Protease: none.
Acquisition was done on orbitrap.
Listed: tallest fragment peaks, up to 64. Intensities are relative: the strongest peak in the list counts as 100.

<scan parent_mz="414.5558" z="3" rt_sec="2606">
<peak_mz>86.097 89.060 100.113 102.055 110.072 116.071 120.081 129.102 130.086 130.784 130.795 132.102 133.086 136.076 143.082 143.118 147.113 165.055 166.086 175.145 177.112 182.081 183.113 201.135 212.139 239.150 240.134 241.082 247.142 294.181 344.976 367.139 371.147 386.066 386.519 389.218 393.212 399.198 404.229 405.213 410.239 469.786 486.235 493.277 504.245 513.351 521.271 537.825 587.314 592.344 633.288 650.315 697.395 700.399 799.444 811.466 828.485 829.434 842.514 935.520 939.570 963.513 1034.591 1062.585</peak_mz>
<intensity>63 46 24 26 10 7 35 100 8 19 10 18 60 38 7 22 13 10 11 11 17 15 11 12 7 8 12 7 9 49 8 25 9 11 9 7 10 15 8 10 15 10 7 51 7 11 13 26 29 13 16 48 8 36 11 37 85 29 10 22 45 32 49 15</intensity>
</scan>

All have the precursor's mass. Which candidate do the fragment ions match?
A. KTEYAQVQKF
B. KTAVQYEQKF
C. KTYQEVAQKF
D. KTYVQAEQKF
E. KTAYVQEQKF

C, KTYQEVAQKF.

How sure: 99%
Annotated peaks: y_1 166.086, y_2 294.181, y_4 493.277, y_4++ 247.142, y_5 592.344, b_3 393.212, b_4 521.271, b_5 650.315, y_3-H2O 404.229, y_3-NH3 405.213, b_2-H2O 212.139, b_4-NH3 504.245, b_5-NH3 633.288, immonium E 102.055, immonium F 120.081, immonium Y 136.076